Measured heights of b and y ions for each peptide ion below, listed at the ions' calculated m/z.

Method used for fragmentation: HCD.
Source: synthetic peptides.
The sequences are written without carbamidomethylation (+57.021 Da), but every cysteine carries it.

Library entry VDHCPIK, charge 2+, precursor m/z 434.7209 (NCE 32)
(147.113, 100) <y1>
(215.103, 20) <b2>
(260.197, 14) <y2>
(327.673, 85) <y5^2>
(352.162, 35) <b3>
(357.250, 49) <y3>
(385.187, 49) <y6^2>
(512.192, 60) <b4>
(517.280, 39) <y4>
(609.245, 17) <b5>
(654.339, 24) <y5>
(769.366, 37) <y6>

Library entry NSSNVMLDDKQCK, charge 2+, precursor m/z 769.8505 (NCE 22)
(202.082, 25) <b2>
(307.143, 11) <y2>
(435.202, 11) <y3>
(502.226, 58) <b5>
(563.297, 47) <y4>
(625.797, 14) <y10^2>
(669.313, 53) <y11^2>
(678.324, 33) <y5>
(712.829, 11) <y12^2>
(746.350, 14) <b7>
(793.351, 36) <y6>
(906.435, 31) <y7>
(976.404, 25) <b9>
(1037.475, 100) <y8>
(1136.544, 14) <y9>
(1232.558, 14) <b11>

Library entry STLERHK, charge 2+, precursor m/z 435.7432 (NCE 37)
(147.113, 40) <y1>
(189.087, 39) <b2>
(284.172, 27) <y2>
(341.703, 20) <y5^2>
(392.227, 12) <y6^2>
(440.273, 11) <y3>
(569.315, 55) <y4>
(587.315, 22) <b5>
(682.399, 100) <y5>

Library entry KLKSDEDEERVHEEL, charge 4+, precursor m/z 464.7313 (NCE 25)
(132.102, 35) <y1>
(286.674, 6) <b5^2>
(456.233, 76) <y7^2>
(473.230, 12) <b8^2>
(489.579, 24) <b12^3>
(527.246, 18) <y4>
(532.594, 29) <b13^3>
(538.913, 6) <y13^3>
(575.608, 100) <b14^3>
(576.608, 41) <y14^3>
(578.267, 6) <y9^2>
(642.789, 12) <y10^2>
(665.336, 6) <b11^2>

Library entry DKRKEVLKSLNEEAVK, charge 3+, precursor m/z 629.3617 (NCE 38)
(147.113, 100) <y1>
(244.129, 6) <b2>
(246.181, 35) <y2>
(317.218, 32) <y3>
(329.188, 4) <b5^2>
(378.722, 22) <b6^2>
(400.230, 8) <b3>
(435.264, 30) <b7^2>
(446.261, 16) <y4>
(499.311, 21) <b8^2>
(509.282, 14) <y9^2>
(528.325, 9) <b4>
(542.827, 8) <b9^2>
(575.304, 10) <y5>
(599.369, 14) <b10^2>
(656.391, 10) <b11^2>
(657.368, 41) <b5>
(689.346, 31) <y6>
(720.912, 10) <b12^2>
(756.436, 49) <b6>
(785.433, 17) <b13^2>
(802.430, 23) <y7>
(820.952, 24) <b14^2>
(869.520, 52) <b7>
(889.463, 74) <y8>
(997.615, 11) <b8>
(1017.557, 25) <y9>

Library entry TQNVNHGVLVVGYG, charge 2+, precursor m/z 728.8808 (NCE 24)
(230.114, 12) <b2>
(239.103, 59) <y2>
(296.124, 44) <y3>
(344.156, 4) <b3>
(395.193, 52) <y4>
(425.712, 8) <b8^2>
(443.225, 4) <b4>
(482.254, 44) <b9^2>
(494.261, 11) <y5>
(531.788, 55) <b10^2>
(581.322, 25) <b11^2>
(607.345, 7) <y6>
(609.833, 43) <b12^2>
(691.365, 19) <b13^2>
(694.327, 5) <b6>
(850.417, 30) <b8>
(963.501, 43) <b9>
(1014.537, 4) <y10>
(1062.569, 100) <b10>
(1161.637, 72) <b11>
(1218.659, 59) <b12>
(1227.648, 8) <y12>

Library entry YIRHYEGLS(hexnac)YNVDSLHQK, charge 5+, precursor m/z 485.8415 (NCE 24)
(147.113, 17) <y1>
(275.171, 7) <y2>
(306.677, 18) <y5^2>
(364.190, 8) <y6^2>
(367.193, 7) <b5^2>
(412.230, 21) <y3>
(413.725, 21) <y7^2>
(431.714, 16) <b6^2>
(460.225, 8) <b7^2>
(470.746, 7) <y8^2>
(516.767, 23) <b8^2>
(525.314, 7) <y4>
(552.278, 80) <y9^2>
(570.315, 23) <b4>
(612.346, 50) <y5>
(727.373, 100) <y6>
(826.442, 17) <y7>
(940.485, 6) <y8>

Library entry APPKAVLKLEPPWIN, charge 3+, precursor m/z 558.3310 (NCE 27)
(133.061, 66) <y1>
(169.097, 9) <b2>
(246.145, 15) <y2>
(394.245, 2) <b4>
(465.282, 2) <b5>
(524.332, 9) <b10^2>
(564.350, 4) <b6>
(572.858, 12) <b11^2>
(621.384, 7) <b12^2>
(626.330, 8) <y5>
(677.434, 4) <b7>
(714.424, 100) <b13^2>
(770.966, 77) <b14^2>
(805.529, 1) <b8>
(918.614, 2) <b9>
(1047.656, 3) <b10>